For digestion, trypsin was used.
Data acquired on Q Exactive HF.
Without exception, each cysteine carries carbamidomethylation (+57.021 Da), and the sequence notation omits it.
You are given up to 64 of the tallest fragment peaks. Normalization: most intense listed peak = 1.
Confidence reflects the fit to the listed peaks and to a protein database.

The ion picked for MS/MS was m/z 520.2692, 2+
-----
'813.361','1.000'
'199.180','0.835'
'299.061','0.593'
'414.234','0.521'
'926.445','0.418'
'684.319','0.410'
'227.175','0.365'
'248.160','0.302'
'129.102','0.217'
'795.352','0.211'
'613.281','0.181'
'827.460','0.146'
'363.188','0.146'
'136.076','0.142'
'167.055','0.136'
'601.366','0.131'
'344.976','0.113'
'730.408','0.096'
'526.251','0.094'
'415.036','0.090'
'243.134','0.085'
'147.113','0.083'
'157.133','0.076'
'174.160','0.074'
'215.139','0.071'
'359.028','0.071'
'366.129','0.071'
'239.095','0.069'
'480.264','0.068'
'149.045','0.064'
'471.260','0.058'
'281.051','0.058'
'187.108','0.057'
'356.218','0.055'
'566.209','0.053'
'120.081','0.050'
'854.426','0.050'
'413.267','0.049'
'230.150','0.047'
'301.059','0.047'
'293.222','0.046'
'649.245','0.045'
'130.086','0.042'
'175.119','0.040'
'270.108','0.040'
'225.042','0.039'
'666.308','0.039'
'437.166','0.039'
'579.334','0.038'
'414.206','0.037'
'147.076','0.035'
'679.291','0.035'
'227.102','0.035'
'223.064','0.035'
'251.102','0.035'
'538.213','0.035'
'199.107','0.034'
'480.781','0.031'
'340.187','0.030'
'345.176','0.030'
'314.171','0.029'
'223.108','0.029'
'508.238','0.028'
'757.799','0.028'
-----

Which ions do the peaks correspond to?
813.361  y_7
199.180  a_2
926.445  y_8
684.319  y_6
227.175  b_2
248.160  y_2
129.102  y_1-H2O
795.352  y_7-H2O
613.281  y_5
363.188  y_3
136.076  Imm-Y
526.251  y_4
243.134  int(LE)
147.113  y_1
215.139  int(LE-CO)
366.129  int(SYD)
356.218  b_3
230.150  y_2-H2O
130.086  y_1-NH3
666.308  y_6-H2O
437.166  int(ASYD)
251.102  int(SY)
345.176  y_3-H2O
314.171  int(LEA)
223.108  int(SY-CO)
508.238  y_4-H2O

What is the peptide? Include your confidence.
ILEASYDTK
Estimated confidence: near certain